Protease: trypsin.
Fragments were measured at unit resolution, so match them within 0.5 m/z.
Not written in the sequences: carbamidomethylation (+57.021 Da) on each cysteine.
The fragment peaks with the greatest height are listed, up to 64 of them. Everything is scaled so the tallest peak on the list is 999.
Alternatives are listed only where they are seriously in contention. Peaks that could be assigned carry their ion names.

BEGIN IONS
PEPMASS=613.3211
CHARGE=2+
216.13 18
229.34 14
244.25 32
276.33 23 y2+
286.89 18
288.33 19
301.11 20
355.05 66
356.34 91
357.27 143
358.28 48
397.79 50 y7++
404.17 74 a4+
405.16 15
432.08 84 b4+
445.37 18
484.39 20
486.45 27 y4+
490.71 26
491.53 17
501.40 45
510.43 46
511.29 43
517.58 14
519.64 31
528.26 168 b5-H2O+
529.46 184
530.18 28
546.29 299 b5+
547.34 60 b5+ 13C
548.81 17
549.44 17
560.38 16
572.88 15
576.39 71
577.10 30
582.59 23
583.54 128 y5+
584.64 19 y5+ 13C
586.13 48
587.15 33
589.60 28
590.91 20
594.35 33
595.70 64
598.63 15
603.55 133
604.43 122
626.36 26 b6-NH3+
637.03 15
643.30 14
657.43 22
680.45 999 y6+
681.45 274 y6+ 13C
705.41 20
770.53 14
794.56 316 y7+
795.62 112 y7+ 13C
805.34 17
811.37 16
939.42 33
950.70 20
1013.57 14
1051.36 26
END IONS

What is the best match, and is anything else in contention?
#1 TSGWNPPPITR (high, 99%)

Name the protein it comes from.
Glycoside hydrolase family 23 protein (M408DRAFT_213401, A0A0C2XT80), residues 141 to 151.

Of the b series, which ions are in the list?
b4 and b5.

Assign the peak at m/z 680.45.
The signal at m/z 680.45 corresponds to y6+, namely the last 6 residues (PPPITR), charge 1+.

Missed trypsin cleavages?
Missed sites: 0.